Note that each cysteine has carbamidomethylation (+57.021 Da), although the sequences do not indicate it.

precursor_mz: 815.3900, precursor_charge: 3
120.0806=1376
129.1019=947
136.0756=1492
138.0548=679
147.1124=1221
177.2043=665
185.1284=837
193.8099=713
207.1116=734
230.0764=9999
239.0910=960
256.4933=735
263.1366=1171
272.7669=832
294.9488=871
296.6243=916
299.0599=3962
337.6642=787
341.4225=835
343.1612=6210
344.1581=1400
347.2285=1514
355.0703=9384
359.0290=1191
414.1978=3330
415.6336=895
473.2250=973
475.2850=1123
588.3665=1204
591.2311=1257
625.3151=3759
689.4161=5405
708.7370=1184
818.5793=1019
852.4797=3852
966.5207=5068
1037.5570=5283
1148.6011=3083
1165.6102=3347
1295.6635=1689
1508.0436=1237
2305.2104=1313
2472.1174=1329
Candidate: DNLAQQSFNMEQANYTIQSLK as its M+1 isotope
Probability: 90%
Elemental formula: C104H163N29O37S
Theoretical neutral mass: 2442.1485 Da
Bond coverage: 12 of 20
From protein: Charged multivesicular body protein 5 (CHMP5, Q9NZZ3)
Protein positions: 80-100
Neutral mass: 2443.148 Da (M+1 peak)
Order not shown by the fragments: D1-N2, Q5-E11, S19-L20
Ions assigned:
120.0806 → imm(F)
129.1019 → y1-H2O
136.0756 → imm(Y)
147.1124 → y1
185.1284 → LA internal
230.0764 → b2
343.1612 → b3
344.1581 → QQS internal
347.2285 → y3
414.1978 → b4
475.2850 → y4
588.3665 → y5
689.4161 → y6
852.4797 → y7
966.5207 → y8
1037.5570 → y9
1165.6102 → y10

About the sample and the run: Biological source: Homo sapiens. Protease for the digest: trypsin. Fragmentation type: HCD.